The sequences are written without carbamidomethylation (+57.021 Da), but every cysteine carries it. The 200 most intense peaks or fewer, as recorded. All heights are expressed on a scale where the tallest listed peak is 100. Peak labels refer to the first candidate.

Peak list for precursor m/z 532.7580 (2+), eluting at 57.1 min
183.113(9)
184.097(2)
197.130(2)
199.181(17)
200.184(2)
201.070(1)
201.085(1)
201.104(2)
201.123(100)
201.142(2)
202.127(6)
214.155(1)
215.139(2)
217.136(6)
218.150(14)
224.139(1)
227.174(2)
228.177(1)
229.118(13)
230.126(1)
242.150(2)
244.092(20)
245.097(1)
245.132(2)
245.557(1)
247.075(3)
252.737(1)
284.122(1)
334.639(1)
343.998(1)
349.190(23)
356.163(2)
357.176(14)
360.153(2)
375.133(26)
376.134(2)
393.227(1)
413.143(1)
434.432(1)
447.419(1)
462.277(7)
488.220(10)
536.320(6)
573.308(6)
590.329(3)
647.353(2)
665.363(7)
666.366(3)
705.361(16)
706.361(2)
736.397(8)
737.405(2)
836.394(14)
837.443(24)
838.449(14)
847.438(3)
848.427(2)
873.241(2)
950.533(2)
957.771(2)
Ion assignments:
y2	218.150
y3	349.190
y4	462.277
y5	590.329
y6	705.361
y7	836.394
b2	229.118
b3	360.153
y5-NH3	573.308
a2	201.123
int(QI-CO)	214.155
int(LM-CO)	217.136
int(QI)	242.150
int(DQ)	244.092
int(LM)	245.132
int(MD)	247.075
int(DQI)	357.176
int(MDQ)	375.133
int(LMDQ)	488.220
a2 iso1	202.127
int(DQ) iso1	245.097
int(MDQ) iso1	376.134
y6 iso1	706.361
Peptide: DLMDQIMAK
Estimated confidence: 99%
Not ruled out: none
Modified residues: none | Formula: C44H77N11O15S2 | Theoretical neutral mass: 1063.5042 Da | Matched intensity: 68% | Taxon: Leishmania mexicana | Residues whose order the peaks leave open: D1-L2, A8-K9

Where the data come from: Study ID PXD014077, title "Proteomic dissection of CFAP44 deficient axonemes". organism=Leishmania mexicana MHOM/GT/2001/U1103. Sample details: strain: MHOM/GT/2001/U1103 Cas9 T7; material: flagellar skeletons (axonemes) of promastigotes; genotype: parental (Cas9 T7); extract: detergent- and salt-insoluble flagellar skeleton fraction. Cleavage enzyme: trypsin. Instrument: Q Exactive; fragmentation: HCD.